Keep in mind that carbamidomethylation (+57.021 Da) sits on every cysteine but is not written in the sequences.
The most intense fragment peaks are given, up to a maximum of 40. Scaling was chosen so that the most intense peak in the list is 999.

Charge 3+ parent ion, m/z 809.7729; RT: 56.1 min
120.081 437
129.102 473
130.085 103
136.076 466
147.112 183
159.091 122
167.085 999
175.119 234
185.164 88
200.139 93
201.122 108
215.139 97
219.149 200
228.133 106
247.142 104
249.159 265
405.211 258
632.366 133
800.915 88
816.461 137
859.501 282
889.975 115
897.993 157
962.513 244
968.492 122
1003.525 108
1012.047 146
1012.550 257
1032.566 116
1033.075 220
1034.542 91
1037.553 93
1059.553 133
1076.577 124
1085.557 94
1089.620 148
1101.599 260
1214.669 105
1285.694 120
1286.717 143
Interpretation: LYQVEYAFKAINQGGLTSVAVR (0.90)
Modified residues: none
Calculated mass: 2426.2958 Da
Share of listed intensity explained: 49%
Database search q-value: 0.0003
Protein match: Proteasome subunit alpha type-6 (PSMA6, P60900)
Organism: Homo sapiens
Observed mass: 2426.297 Da
Order taken from the database: L1-Q3, A7-A10, N12-Q13, G14-L16, T17-V21
Explained peaks:
  120.081 imm F
  136.076 imm Y
  175.119 y1
  200.139 internal KA
  215.139 internal LT
  228.133 internal QV
  249.159 a2
  405.211 b3
  632.366 y6
  816.461 y16^2+
  859.501 y9
  897.993 y17^2+
  962.513 y18^2+
  1003.525 y19-NH3^2+
  1012.047 y19^2+
  1012.550 y19^2+ iso1
  1101.599 y11
  1214.669 y12

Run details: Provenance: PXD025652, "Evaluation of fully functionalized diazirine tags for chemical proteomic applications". Derived from Homo sapiens. Enzyme used for proteolysis: trypsin. For these measurements the instrument was Orbitrap Fusion Lumos and fragmentation was done by HCD.